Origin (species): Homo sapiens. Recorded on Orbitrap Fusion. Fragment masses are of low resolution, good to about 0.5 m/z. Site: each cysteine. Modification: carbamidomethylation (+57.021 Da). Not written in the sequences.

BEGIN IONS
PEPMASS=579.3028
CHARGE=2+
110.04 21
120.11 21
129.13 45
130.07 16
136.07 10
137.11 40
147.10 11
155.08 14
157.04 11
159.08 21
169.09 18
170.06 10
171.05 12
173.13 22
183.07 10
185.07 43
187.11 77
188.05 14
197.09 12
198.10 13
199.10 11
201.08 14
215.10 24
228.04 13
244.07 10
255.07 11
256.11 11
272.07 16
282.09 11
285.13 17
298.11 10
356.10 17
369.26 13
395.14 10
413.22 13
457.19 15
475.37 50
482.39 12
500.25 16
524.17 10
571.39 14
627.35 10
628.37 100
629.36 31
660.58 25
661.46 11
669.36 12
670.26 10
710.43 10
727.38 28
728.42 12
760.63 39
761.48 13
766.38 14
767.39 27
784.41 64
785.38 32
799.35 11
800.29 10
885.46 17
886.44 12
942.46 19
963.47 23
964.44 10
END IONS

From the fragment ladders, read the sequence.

Neutral mass 1156.591 Da (precursor m/z 579.3028, 2+).

Starting from water plus a proton (19.018), the y series reads from the C-terminus:
y? 185.07: +166.05 = an unassigned stretch
y? 256.11: +71.04 = A
y? 369.26: +113.15 = L/I
y? 500.25: +130.99 = M
y? 571.39: +71.14 = A
y? 628.37: +56.98 = G
y? 727.38: +99.01 = V
y? 784.41: +57.03 = G
y? 885.46: +101.05 = T
y? 942.46: +57.00 = G
From: last y ion; to: whole peptide (MH+); difference: 215.14 = a gap that could be K/Q + S, or N + T

Sequence with mass gaps: [215.14 Da]GTGVGAMLA[166.05 Da]. L stands for leucine or isoleucine, which have the same mass.

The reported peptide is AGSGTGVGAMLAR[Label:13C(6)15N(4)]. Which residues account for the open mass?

215.14 Da is AGS, whose residues add up to 215.091.
166.05 Da is R[Label:13C(6)15N(4)], whose residues add up to 166.109.
The whole peptide comes to 1156.590 Da, against 1156.591 measured.

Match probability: 99%
Identified fragments:
b2 129.13
y1 185.07
b3-H2O 198.10
b4-H2O 255.07
y2 256.11
b5-H2O 356.10
y3 369.26
b6-H2O 413.22
y4 500.25
y5 571.39
y6 628.37
y6 iso1 629.36
y7 727.38
y7 iso1 728.42
y8-NH3 767.39
y8 784.41
y8 iso1 785.38
y9 885.46
y9 iso1 886.44
y10 942.46